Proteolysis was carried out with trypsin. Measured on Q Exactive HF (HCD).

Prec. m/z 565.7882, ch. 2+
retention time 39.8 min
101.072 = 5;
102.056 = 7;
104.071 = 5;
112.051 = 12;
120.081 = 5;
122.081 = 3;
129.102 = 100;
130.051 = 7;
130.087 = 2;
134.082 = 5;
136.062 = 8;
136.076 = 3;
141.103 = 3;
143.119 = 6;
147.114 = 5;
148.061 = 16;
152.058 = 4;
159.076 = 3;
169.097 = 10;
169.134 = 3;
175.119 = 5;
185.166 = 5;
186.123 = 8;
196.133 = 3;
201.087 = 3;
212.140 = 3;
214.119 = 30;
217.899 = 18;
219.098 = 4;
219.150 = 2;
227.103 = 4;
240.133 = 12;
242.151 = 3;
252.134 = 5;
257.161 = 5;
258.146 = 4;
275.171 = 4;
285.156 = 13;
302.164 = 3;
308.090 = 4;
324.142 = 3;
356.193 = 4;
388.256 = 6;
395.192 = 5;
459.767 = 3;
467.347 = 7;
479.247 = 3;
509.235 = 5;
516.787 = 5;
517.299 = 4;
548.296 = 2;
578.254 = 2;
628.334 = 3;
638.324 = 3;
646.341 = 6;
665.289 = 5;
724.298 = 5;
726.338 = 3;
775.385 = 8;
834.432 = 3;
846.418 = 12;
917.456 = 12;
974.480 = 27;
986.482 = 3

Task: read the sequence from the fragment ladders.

Precursor: m/z 565.7882; charge: 2+; neutral mass: 1129.562 Da.

In the y series, reading runs from the C-terminus and begins at water plus a proton (19.018):
y1 147.114: +128.096 = K
y2 275.171: +128.057 = Q
y3 388.256: +113.085 = L/I
y4 517.299: +129.043 = E
y5 646.341: +129.042 = E
y6 775.385: +129.044 = E
y7 846.418: +71.033 = A
y8 917.456: +71.038 = A
y9 974.480: +57.024 = G
Last y ion to MH+: 156.09 = V with the terminal +57.02

Start at 1.007 (a proton) and follow the b series from the N-terminus:
b2 214.119: +213.112 = a gap that could be G + R, or N + V
b3 285.156: +71.037 = A
b4 356.193: +71.037 = A

The match is (cam)-VGAAEEELQK (calculated mass 1129.562 Da). The masses do not tell L from I, so that choice is not read from the ladders.

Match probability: 0.90
Identified fragments: 101.072 Q immonium | 102.056 E immonium | 129.102 a(1) | 130.087 y(1)-NH3 | 147.114 y(1) | 186.123 a(2) | 201.087 AE internal | 214.119 b(2) | 242.151 LQ internal | 257.161 a(3) | 258.146 y(2)-NH3 | 275.171 y(2) | 285.156 b(3) | 356.193 b(4) | 388.256 y(3) | 517.299 y(4) | 628.334 y(5)-H2O | 646.341 y(5) | 775.385 y(6) | 846.418 y(7) | 917.456 y(8) | 974.480 y(9)